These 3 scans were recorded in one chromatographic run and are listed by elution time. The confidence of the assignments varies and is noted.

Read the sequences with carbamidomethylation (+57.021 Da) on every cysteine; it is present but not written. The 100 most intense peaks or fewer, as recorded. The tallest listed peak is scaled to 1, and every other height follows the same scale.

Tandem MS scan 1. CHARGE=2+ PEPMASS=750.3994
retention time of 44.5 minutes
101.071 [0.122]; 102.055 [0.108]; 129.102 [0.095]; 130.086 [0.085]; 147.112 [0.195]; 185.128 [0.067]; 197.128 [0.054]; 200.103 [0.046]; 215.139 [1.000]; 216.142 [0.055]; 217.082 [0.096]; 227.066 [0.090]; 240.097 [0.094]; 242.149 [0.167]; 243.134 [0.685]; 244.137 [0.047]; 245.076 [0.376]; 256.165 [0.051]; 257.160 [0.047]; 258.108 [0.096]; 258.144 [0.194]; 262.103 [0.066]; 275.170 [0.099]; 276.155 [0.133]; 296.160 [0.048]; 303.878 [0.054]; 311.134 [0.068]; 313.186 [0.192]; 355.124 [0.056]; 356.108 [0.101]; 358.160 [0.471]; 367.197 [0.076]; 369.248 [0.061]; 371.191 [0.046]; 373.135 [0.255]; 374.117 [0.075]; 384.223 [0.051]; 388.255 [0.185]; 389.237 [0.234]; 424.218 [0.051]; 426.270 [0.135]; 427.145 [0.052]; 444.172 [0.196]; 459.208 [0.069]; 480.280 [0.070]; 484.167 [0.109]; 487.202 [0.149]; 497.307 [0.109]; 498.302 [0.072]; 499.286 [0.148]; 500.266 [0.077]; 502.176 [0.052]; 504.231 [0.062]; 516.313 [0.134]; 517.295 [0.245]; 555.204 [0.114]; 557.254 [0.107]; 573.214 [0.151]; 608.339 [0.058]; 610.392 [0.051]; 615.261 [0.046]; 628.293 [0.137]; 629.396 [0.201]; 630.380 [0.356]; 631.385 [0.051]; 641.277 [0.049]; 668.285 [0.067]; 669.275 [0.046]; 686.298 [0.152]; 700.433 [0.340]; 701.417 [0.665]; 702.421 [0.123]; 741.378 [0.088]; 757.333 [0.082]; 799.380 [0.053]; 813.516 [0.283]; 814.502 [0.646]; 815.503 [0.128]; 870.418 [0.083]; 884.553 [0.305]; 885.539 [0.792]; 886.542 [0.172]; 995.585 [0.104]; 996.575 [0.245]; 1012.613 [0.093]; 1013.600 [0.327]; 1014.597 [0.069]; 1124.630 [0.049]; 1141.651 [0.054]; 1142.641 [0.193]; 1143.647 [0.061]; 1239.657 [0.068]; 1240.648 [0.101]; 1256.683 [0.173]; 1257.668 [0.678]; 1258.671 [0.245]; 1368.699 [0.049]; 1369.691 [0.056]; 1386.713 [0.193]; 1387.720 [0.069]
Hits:
  IEDEQALAIQ(+0.98)LQK: 50%
  IEDEQALAIQLQ(+0.98)K: 30%
Positional isomers that this scan does not fully resolve.
Identified fragments for the leading candidate: [(147.112, "y1"), (275.170, "y2"), (388.255, "y3"), (517.295, "y4"), (630.380, "y5"), (701.417, "y6"), (814.502, "y7"), (885.539, "y8"), (1013.600, "y9"), (1142.641, "y10"), (1257.668, "y11"), (1386.713, "y12"), (243.134, "b2"), (358.160, "b3"), (487.202, "b4"), (615.261, "b5"), (686.298, "b6"), (799.380, "b7"), (870.418, "b8"), (129.102, "y1-H2O"), (130.086, "y1-NH3"), (257.160, "y2-H2O"), (258.144, "y2-NH3"), (499.286, "y4-H2O"), (500.266, "y4-NH3"), (996.575, "y9-NH3"), (1124.630, "y10-H2O"), (1239.657, "y11-H2O"), (1240.648, "y11-NH3"), (1368.699, "y12-H2O"), (1369.691, "y12-NH3"), (668.285, "b6-H2O"), (669.275, "b6-NH3"), (215.139, "a2"), (459.208, "a4"), (185.128, "internal-AL"), (200.103, "internal-QA"), (217.082, "internal-ED-CO"), (227.066, "internal-ED-H2O"), (240.097, "internal-EQ-H2O"), (242.149, "internal-LQ"), (245.076, "internal-ED"), (256.165, "internal-ALA"), (258.108, "internal-EQ"), (313.186, "internal-QAL"), (355.124, "internal-DEQ-H2O"), (356.108, "internal-EDE-H2O"), (369.248, "internal-ALAI"), (371.191, "internal-Q(+0.98)LQ"), (373.135, "internal-DEQ"), (374.117, "internal-EDE"), (384.223, "internal-QALA"), (444.172, "internal-DEQA"), (502.176, "internal-EDEQ"), (101.071, "Q immonium"), (102.055, "E immonium"), (216.142, "a2 13C"), (244.137, "b2 13C"), (631.385, "y5 13C"), (702.421, "y6 13C"), (815.503, "y7 13C"), (886.542, "y8 13C"), (1014.597, "y9 13C"), (1143.647, "y10 13C"), (1258.671, "y11 13C"), (1387.720, "y12 13C")]

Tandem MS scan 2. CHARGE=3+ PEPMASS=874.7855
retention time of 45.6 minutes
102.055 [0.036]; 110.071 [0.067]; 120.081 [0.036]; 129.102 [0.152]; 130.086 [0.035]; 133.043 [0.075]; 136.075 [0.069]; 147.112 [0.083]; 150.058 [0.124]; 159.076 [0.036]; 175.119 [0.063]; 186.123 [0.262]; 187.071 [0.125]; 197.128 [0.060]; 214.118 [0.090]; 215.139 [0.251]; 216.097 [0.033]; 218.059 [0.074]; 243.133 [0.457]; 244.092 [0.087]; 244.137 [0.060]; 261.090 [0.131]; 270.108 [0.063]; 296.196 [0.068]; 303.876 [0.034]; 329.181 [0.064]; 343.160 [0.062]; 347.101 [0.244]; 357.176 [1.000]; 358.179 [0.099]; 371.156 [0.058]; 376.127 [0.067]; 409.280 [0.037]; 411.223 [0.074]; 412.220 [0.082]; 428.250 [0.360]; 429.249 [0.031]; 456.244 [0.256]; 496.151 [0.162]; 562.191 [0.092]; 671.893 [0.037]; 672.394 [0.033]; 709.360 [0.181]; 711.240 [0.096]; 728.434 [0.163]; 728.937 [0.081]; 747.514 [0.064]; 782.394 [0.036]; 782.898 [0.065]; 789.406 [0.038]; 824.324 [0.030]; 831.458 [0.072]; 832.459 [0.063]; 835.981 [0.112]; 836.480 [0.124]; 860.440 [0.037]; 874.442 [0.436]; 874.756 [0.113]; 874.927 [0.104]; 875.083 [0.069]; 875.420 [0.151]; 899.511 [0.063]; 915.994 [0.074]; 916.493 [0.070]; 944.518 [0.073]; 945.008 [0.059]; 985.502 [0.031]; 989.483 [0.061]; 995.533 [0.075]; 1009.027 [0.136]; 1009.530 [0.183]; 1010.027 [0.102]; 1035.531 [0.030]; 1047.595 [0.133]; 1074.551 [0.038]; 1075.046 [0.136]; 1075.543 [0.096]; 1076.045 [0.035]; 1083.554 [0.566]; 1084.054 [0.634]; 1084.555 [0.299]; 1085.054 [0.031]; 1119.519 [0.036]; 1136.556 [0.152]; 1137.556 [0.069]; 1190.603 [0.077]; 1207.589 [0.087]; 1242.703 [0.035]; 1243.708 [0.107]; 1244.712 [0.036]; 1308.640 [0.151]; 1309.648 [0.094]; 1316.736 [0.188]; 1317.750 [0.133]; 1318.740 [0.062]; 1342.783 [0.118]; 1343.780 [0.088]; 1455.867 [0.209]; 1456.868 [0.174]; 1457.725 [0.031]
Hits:
  IENVPTGPNNKPKLPVVISQCGEM picked at isotope +1: 90%
Identified fragments: [(150.058, "y1"), (496.151, "y4"), (711.240, "y6"), (824.324, "y7"), (1119.519, "y10"), (1083.554, "y20^2"), (243.133, "b2"), (357.176, "b3"), (456.244, "b4"), (899.511, "b17^2"), (261.090, "y2-H2O"), (1074.551, "y20-H2O^2"), (1075.046, "y20-NH3^2"), (215.139, "a2"), (329.181, "a3"), (428.250, "a4"), (296.196, "internal-PVV"), (343.160, "internal-ENV"), (347.101, "internal-CGE"), (376.127, "internal-SQC"), (409.280, "internal-LPVV"), (412.220, "internal-NVPT"), (102.055, "E immonium"), (133.043, "C(cam) immonium"), (244.137, "b2 13C"), (358.179, "b3 13C"), (429.249, "a4 13C"), (1075.543, "y20-NH3^2 13C"), (1076.045, "y20-NH3^2 13C2"), (1084.054, "y20^2 13C"), (1084.555, "y20^2 13C2"), (1085.054, "y20^2 13C3")]

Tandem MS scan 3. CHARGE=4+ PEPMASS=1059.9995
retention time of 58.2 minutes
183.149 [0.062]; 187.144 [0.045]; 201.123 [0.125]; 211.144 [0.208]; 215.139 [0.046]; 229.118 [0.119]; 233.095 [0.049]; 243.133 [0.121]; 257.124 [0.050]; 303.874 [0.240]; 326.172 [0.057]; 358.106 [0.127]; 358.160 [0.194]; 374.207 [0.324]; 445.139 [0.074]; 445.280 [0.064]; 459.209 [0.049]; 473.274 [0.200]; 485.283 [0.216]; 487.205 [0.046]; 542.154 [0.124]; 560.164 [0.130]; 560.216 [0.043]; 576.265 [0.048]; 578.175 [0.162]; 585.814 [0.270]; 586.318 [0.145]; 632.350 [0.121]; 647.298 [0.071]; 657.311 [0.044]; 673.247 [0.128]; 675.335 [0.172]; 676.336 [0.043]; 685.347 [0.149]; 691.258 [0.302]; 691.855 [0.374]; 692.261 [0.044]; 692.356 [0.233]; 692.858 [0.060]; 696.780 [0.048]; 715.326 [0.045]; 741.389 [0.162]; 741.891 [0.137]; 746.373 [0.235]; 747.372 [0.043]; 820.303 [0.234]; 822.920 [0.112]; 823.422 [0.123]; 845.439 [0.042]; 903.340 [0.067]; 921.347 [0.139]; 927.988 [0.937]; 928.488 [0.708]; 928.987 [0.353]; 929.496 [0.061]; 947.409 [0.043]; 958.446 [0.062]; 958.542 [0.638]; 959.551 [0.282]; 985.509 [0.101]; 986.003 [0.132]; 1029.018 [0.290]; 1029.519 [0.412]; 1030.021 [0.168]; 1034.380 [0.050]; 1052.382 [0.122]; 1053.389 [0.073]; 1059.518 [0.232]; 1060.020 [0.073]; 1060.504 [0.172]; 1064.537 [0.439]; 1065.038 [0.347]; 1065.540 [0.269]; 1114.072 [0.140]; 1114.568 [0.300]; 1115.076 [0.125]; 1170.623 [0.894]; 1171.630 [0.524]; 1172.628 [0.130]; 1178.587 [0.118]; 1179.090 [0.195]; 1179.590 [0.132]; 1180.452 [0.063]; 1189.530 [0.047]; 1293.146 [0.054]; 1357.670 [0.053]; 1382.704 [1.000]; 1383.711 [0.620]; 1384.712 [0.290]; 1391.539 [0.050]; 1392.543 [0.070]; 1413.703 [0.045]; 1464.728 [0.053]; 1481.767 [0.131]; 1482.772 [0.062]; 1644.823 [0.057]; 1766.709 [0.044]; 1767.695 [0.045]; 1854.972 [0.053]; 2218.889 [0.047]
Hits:
  EMDSDIETMQQTIEDLEVASDPLYVPDPDPTKFPVNR picked at isotope +2: 99%
Identified fragments: [(485.283, "y4"), (632.350, "y5"), (958.542, "y8"), (1170.623, "y10"), (585.814, "y10^2"), (1382.704, "y12"), (691.855, "y12^2"), (1481.767, "y13"), (741.389, "y13^2"), (1644.823, "y14"), (822.920, "y14^2"), (1854.972, "y16"), (927.988, "y16^2"), (985.509, "y17^2"), (1029.018, "y18^2"), (1064.537, "y19^2"), (1114.072, "y20^2"), (1178.587, "y21^2"), (1413.703, "y25^2"), (578.175, "b5"), (691.258, "b6"), (820.303, "b7"), (921.347, "b8"), (1052.382, "b9"), (1180.452, "b10"), (1766.709, "b15"), (1464.728, "y13-NH3"), (358.106, "b3-H2O"), (445.139, "b4-H2O"), (560.164, "b5-H2O"), (673.247, "b6-H2O"), (903.340, "b8-H2O"), (1034.380, "b9-H2O"), (1391.539, "b12-H2O"), (1392.543, "b12-NH3"), (233.095, "a2"), (183.149, "internal-PL-CO"), (187.144, "internal-TI-CO"), (201.123, "internal-DI-CO"), (211.144, "internal-PL"), (215.139, "internal-TI"), (229.118, "internal-DI"), (243.133, "internal-IE"), (257.124, "internal-QQ"), (326.172, "internal-DPL"), (358.160, "internal-DIE"), (374.207, "internal-PLY"), (459.209, "internal-DIET"), (473.274, "internal-PLYV"), (487.205, "internal-EDLE"), (586.318, "y10^2 13C"), (692.261, "b6 13C"), (692.356, "y12^2 13C"), (692.858, "y12^2 13C2"), (741.891, "y13^2 13C"), (823.422, "y14^2 13C"), (928.488, "y16^2 13C"), (928.987, "y16^2 13C2"), (929.496, "y16^2 13C3"), (959.551, "y8 13C"), (986.003, "y17^2 13C"), (1029.519, "y18^2 13C"), (1030.021, "y18^2 13C2"), (1053.389, "b9 13C"), (1065.038, "y19^2 13C"), (1065.540, "y19^2 13C2"), (1114.568, "y20^2 13C"), (1115.076, "y20^2 13C2"), (1171.630, "y10 13C"), (1172.628, "y10 13C2"), (1179.090, "y21^2 13C"), (1179.590, "y21^2 13C2"), (1383.711, "y12 13C"), (1384.712, "y12 13C2"), (1482.772, "y13 13C")]

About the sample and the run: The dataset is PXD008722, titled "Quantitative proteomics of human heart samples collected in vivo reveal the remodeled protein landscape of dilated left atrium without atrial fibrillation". Source species: Homo sapiens. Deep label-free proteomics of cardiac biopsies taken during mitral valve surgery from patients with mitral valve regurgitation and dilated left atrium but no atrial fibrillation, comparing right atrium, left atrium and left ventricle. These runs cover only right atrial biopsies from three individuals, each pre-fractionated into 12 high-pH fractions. The sample: material: right atrium biopsy; clinical group: mitral valve regurgitation; fraction: 11. Digestion: trypsin. Which instrument and fragmentation? Q Exactive and HCD.